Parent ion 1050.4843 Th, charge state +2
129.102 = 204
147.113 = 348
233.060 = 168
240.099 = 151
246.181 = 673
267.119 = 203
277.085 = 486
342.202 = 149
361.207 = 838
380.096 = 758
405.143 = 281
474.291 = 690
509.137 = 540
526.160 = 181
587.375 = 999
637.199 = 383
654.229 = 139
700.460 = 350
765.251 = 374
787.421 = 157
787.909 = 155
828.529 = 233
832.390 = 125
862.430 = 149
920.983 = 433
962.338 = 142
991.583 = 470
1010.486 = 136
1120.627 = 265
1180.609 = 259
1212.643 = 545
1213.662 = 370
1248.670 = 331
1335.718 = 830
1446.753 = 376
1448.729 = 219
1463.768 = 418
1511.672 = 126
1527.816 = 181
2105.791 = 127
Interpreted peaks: y1 147.113, y2 246.181, y3 361.207, y4 474.291, y5 587.375, y6 700.460, y7 828.529, y8 991.583, y9 1120.627, y10 1248.670, y11 1335.718, y12 1463.768, b2 233.060, b3 380.096, b4 509.137, b5 637.199, b6 765.251, y1-H2O 129.102, y12-NH3 1446.753, y13-H2O++ 787.421, y13-NH3++ 787.909, b8-H2O 962.338, internal EM(+15.99) 277.085, internal LLD 342.202, internal M(+15.99)EQ 405.143
Candidate: CEM(+15.99)EQQSQEYQILLDVK - 99%
Modifications: oxidation on M3 | Chemical formula: C88H142N22O33S2 | Theoretical neutral mass: 2098.9551 Da | Mass error: -0.5 ppm | From protein: Keratin, type I cytoskeletal 16 (KRT16, P08779) | Protein positions: 391-407 | Organism: Homo sapiens | Precursor neutral mass: 2098.954 Da | Order not fixed by the main ion series: C1-E2

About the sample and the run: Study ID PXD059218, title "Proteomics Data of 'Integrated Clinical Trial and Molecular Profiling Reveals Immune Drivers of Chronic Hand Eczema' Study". Organism(s): Homo sapiens. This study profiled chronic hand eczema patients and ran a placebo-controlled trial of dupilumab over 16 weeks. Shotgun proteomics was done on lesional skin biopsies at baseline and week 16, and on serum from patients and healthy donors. Sample details: material: skin. The sample was digested using trypsin. Measured on Orbitrap Exploris 480 (HCD).